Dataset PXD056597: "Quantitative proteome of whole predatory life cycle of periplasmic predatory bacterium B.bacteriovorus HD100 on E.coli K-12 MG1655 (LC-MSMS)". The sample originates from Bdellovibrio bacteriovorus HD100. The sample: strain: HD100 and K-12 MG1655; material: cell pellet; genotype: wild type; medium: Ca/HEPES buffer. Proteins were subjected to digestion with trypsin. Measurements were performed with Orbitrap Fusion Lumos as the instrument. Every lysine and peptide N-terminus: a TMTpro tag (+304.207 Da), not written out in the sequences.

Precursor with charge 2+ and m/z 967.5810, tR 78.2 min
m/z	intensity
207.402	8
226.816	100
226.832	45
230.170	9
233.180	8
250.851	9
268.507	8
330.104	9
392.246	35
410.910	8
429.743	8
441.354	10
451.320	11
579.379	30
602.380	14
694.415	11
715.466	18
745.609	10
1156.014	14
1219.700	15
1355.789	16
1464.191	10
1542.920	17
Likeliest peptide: SPLLGQNLLDQK [99%]
Calculated monoisotopic mass: 1933.1494 Da
Error: -1.0 ppm
Intensity explained: 37%
Bond coverage: 5 of 11
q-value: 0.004
Source protein: Putative lipoprotein (Bd0296, Q6MR05)
Taxon: Bdellovibrio bacteriovorus
Peak labels: 392.246 [b(1)] | 451.320 [y(1)] | 579.379 [y(2)] | 602.380 [b(3)] | 715.466 [b(4)] | 1219.700 [y(8)] | 1355.789 [b(10)] | 1542.920 [y(11)]